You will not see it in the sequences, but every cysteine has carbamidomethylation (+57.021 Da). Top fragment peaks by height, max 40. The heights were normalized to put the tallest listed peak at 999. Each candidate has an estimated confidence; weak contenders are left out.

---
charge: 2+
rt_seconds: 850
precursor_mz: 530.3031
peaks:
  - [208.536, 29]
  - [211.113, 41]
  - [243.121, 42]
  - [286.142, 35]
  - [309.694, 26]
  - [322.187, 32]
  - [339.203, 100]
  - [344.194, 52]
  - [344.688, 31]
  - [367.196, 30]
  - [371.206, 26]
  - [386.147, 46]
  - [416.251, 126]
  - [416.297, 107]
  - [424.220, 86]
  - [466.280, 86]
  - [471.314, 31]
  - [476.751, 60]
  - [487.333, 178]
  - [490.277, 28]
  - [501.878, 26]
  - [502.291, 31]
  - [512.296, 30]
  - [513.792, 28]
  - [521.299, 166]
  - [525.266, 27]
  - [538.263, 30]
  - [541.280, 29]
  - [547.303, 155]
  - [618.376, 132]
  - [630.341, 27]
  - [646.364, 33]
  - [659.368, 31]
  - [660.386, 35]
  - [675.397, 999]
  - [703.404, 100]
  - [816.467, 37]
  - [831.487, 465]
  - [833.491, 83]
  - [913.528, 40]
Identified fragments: b3+ = 286.14, y5++ = 309.69, b4-H2O+ = 367.20, y8++ = 416.25, y3+ = 416.30, b5-H2O+ = 424.22, y4+ = 487.33, precursor-H2O++ = 521.30, y5+ = 618.38, y6+ = 675.40, y8+ = 831.49, y9-NH3+ = 913.53
Best hit: EVGVGMALRK, probability 0.99
Mods: none
Formula: C45H82N14O13S
Monoisotopic mass: 1058.5906 Da
Share of listed intensity explained: 65%
Backbone bonds with an ion: 6 of 9
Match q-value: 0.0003
Observed mass: 1058.592 Da

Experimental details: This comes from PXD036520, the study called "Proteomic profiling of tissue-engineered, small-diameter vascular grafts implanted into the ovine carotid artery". The sample was prepared from Ovis aries. Tissue homogenised in T-PER with protease inhibitors, acetone precipitation, urea, DTT/iodoacetamide, trypsin digestion, stage-tip desalting; label-free shotgun UHPLC-MS/MS on timsTOF Pro. Digestion enzyme: trypsin. Run on timsTOF Pro.